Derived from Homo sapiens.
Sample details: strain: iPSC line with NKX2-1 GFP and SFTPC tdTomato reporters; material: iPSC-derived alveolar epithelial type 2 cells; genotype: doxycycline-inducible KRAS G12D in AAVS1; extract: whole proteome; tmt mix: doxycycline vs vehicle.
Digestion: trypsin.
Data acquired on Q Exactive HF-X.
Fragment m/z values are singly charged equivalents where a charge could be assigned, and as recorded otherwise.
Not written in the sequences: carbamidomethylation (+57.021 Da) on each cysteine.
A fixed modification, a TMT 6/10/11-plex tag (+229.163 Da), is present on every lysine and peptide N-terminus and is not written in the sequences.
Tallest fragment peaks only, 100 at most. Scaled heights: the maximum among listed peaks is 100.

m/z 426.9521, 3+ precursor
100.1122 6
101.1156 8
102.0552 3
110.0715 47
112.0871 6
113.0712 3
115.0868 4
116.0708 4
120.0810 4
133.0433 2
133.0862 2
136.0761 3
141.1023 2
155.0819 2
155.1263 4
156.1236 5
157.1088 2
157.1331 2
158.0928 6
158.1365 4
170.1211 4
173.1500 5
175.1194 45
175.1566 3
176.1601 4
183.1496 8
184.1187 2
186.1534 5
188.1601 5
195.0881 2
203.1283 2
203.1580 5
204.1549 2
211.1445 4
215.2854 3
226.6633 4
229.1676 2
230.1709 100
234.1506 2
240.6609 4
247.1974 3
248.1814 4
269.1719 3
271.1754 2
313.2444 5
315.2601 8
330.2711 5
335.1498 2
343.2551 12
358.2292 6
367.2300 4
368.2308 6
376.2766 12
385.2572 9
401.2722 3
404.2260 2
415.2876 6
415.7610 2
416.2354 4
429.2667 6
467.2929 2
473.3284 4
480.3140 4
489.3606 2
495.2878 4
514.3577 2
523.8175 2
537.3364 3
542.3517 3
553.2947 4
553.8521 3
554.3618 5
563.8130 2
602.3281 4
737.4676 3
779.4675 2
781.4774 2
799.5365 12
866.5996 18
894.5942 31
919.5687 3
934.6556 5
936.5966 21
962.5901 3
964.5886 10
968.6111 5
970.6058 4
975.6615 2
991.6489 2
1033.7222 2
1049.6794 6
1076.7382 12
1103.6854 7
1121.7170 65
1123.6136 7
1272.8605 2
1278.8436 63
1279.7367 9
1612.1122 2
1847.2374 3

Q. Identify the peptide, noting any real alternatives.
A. LHGKPIR
Estimated confidence: confident
Alternative assignments: nothing close

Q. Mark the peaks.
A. 230.17 is intact tag; 1278.84 is precursor; 110.07 is imm(H); 175.12 is y1; 894.59 is b4; 936.60 is y6; 866.60 is a4; 343.26 is b1; 799.54 is y5; 385.26 is y3; 315.26 is a1; 158.09 is y1-NH3; 368.23 is y3-NH3; 112.09 is imm(R-NH3); 240.66 is b2(2+); 480.31 is b2; 919.57 is y6-NH3; 269.17 is b3(2+); 537.34 is b3; 271.18 is y2-NH3; 157.11 is y1-H2O; 991.65 is b5

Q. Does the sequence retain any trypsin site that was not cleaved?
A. No missed cleavages.

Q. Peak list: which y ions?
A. y1, y3, y5 and y6.

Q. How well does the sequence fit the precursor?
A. Against the calculated m/z of 426.9519, the error is +0.5 ppm.

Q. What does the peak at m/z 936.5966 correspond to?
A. What appears at m/z 936.5966 is y6, namely the last 6 residues (HGKPIR), charge 1+.